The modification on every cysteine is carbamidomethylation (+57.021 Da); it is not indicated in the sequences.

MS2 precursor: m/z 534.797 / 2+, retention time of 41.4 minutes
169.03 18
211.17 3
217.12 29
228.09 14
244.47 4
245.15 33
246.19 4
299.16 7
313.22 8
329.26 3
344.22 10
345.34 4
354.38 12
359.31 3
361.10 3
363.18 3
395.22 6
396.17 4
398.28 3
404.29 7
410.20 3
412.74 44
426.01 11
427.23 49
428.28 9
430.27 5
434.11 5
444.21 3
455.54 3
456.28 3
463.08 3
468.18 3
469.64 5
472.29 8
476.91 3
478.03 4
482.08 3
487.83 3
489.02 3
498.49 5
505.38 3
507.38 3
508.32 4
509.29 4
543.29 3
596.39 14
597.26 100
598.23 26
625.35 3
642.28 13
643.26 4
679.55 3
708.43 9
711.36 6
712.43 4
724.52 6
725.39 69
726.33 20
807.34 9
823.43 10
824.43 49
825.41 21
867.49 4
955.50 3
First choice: LMVQAVNQR(+10.01), 0.99
PTMs: a heavy SILAC label on R9; Molecular formula: C38[13C]6H79N11[15N]4O13S; Calculated monoisotopic mass: 1067.5785 Da; Share of listed intensity explained: 74%; Residues whose order the peaks leave open: Q8-R9
Peak assignments:
- 313.22: y2
- 427.23: y3
- 597.26: y5
- 299.16: y5++
- 725.39: y6
- 363.18: y6++
- 824.43: y7
- 412.74: y7++
- 955.50: y8
- 245.15: b2
- 344.22: b3
- 472.29: b4
- 543.29: b5
- 642.28: b6
- 410.20: y3-NH3
- 508.32: y4-H2O
- 708.43: y6-NH3
- 807.34: y7-NH3
- 228.09: b2-NH3
- 625.35: b6-NH3
- 867.49: b8-NH3
- 217.12: a2
- 428.28: y3 iso1
- 598.23: y5 iso1
- 643.26: b6 iso1
- 726.33: y6 iso1
- 825.41: y7 iso1

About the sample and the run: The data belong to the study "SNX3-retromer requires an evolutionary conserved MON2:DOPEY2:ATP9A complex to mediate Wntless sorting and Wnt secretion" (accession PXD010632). The sample was obtained from Homo sapiens. The study identifies interaction partners of the retromer-associated sorting nexin SNX3 in human cells to understand how SNX3-retromer sorts the Wnt chaperone Wntless. GFP, GFP-SNX3 and GFP-SNX12 expressing RPE-1 cells were SILAC-labelled, immunoisolated with GFP traps, pooled and analysed together in one multiplexed LC-MS/MS dataset. Sample conditions: strain: RPE-1; material: cell lysate; extract: GFP nanotrap immunoprecipitation; silac channels: GFP (light), GFP-SNX3 (medium), GFP-SNX12 (heavy). Digestion was done with trypsin. Setup: LTQ Orbitrap Velos, CID. Fragments were measured at unit resolution, so match them within 0.5 m/z.